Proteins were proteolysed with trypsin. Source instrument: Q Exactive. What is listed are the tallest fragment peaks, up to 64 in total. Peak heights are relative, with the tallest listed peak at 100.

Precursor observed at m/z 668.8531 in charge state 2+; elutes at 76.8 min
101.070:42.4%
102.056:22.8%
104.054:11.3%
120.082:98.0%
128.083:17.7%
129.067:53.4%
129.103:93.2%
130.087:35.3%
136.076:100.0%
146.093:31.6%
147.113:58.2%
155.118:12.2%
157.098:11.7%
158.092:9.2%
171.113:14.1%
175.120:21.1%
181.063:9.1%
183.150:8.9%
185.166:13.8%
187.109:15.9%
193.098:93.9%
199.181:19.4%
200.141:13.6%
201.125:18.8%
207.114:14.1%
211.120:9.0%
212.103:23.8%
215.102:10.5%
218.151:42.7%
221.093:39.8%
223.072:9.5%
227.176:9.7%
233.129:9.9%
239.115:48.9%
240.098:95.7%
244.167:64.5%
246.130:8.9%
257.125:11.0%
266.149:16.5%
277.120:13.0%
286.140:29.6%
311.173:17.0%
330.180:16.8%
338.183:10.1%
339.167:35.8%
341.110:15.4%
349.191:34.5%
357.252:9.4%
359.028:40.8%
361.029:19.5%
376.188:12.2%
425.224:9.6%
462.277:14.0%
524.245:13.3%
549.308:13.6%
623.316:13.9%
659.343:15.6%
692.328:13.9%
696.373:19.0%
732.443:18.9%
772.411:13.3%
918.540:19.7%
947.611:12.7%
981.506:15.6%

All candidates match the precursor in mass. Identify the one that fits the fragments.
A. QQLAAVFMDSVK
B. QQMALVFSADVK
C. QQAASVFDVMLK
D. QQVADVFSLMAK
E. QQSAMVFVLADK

Option D: QQVADVFSLMAK.

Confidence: confident
Annotated peaks: 101.070 -> a1 | 104.054 -> immonium M | 120.082 -> immonium F | 129.103 -> y1-H2O | 130.087 -> y1-NH3 | 147.113 -> y1 | 200.141 -> y2-H2O | 201.125 -> y2-NH3 | 218.151 -> y2 | 239.115 -> b2-H2O | 240.098 -> b2-NH3 | 257.125 -> b2 | 286.140 -> int VAD | 338.183 -> b3-H2O | 339.167 -> b3-NH3 | 349.191 -> y3 | 462.277 -> y4 | 524.245 -> b5-H2O | 549.308 -> y5 | 623.316 -> b6-H2O | 696.373 -> y6 | 981.506 -> y9